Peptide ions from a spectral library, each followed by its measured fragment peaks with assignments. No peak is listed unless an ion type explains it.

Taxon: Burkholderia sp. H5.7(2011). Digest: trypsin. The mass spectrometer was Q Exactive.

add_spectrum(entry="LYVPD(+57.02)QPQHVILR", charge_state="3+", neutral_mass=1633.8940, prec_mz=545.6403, peak_list={136.076: (65, "immonium Y"), 175.119: (23, "y1"), 242.114: (6, "int PD(+57.02)-CO"), 249.160: (100, "a2"), 270.109: (35, "int PD(+57.02)"), 277.155: (72, "b2"), 288.203: (7, "y2"), 301.114: (8, "int D(+57.02)Q"), 398.167: (27, "int PD(+57.02)Q"), 401.287: (9, "y3"), 420.567: (19, "y10^3"), 431.768: (8, "y7^2"), 487.288: (9, "y8-NH3^2"), 500.358: (10, "y4"), 581.822: (19, "y9^2"), 621.835: (11, "y10-NH3^2"), 630.348: (94, "y10^2"), 637.417: (11, "y5"), 679.884: (17, "y11^2"), 765.469: (5, "y6"), 862.528: (76, "y7"), 990.588: (15, "y8"), 1162.635: (14, "y9"), 1259.694: (5, "y10")})
Probability: 0.90